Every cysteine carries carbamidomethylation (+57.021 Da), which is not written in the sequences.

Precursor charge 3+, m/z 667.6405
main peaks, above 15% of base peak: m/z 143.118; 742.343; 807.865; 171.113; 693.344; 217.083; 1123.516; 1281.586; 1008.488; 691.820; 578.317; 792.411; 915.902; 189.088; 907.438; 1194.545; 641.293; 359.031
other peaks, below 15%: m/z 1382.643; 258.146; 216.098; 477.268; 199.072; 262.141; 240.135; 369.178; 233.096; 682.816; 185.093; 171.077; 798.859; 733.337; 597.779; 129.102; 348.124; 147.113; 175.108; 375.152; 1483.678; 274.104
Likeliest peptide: GLSQ(+0.98)MTTSADTDVDTSKDK, 0.99
Matched intensity: 94%; Protein's organism: Homo sapiens; Stretches of unproven order: G1-L2, S16-K17
Assignments: 147.113 is y1; 262.141 is y2; 477.268 is y4; 578.317 is y5; 693.344 is y6; 792.411 is y7; 907.438 is y8; 1008.488 is y9; 1123.516 is y10; 1194.545 is y11; 597.779 is y11^2; 1281.586 is y12; 641.293 is y12^2; 1382.643 is y13; 691.820 is y13^2; 1483.678 is y14; 742.343 is y14^2; 807.865 is y15^2; 915.902 is y17^2; 171.113 is b2; 258.146 is b3; 129.102 is y1-18; 682.816 is y13-18^2; 733.337 is y14-18^2; 798.859 is y15-18^2; 240.135 is b3-18; 369.178 is b4-18; 143.118 is a2; 171.077 is int(TS-18); 189.088 is int(TS); 199.072 is int(SQ(+0.98)-18); 217.083 is int(SQ(+0.98)); 233.096 is int(MT); 274.104 is int(SAD); 348.124 is int(SQ(+0.98)M); 375.152 is int(TSAD)

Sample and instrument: Sample from Homo sapiens. The protein sample was treated with trypsin for digestion. Frag. method: HCD.